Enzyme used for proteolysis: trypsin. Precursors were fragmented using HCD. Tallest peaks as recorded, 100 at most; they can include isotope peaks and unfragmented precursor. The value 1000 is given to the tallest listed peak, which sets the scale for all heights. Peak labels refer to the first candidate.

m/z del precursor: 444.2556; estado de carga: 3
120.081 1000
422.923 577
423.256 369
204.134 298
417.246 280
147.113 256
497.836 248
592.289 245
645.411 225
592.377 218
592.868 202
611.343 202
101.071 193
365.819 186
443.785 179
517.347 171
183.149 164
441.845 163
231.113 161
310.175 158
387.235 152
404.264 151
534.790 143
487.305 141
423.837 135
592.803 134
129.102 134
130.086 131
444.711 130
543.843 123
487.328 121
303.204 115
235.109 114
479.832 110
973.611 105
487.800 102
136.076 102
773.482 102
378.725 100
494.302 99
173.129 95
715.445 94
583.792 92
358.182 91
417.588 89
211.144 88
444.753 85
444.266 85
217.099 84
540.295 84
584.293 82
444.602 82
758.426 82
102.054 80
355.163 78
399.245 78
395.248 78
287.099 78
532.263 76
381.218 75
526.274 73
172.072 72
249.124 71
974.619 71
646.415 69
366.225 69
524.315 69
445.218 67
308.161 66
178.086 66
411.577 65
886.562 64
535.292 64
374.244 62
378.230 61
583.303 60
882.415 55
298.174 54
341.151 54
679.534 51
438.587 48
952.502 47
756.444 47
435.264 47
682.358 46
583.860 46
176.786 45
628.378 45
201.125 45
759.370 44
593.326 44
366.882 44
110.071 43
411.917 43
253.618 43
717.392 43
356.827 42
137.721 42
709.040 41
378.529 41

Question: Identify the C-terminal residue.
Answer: Lysine (K).

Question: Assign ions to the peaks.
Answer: 147.113: y1 +K, 404.264: y3 +RT, 517.347: y4 +I, 645.411: y5 +Q, 773.482: y6 +Q, 387.235: y6^2, 886.562: y7 +L, 487.305: y8^2 +S, 543.843: y9^2 +I, 592.377: y10^2 +P, 395.248: y10^3, 358.182: b3 +M(+15.99)PI, 129.102: y1-H2O, 130.086: y1-NH3, 628.378: y5-NH3, 756.444: y6-NH3, 378.230: y6-H2O^2, 378.725: y6-NH3^2, 435.264: y7-NH3^2, 583.860: y10-NH3^2, 381.218: b4-CH4SO, 494.302: b5-CH4SO, 540.295: b5-H2O, 217.099: a2, 422.923: precursor-CH4SO^3, 438.587: precursor-NH3^3, 101.071: imm Q, 423.256: precursor-CH4SO^3 iso1, 646.415: y5 iso1

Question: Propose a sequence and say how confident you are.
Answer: M(+15.99)PISLQQIRTK
Confidence: 99%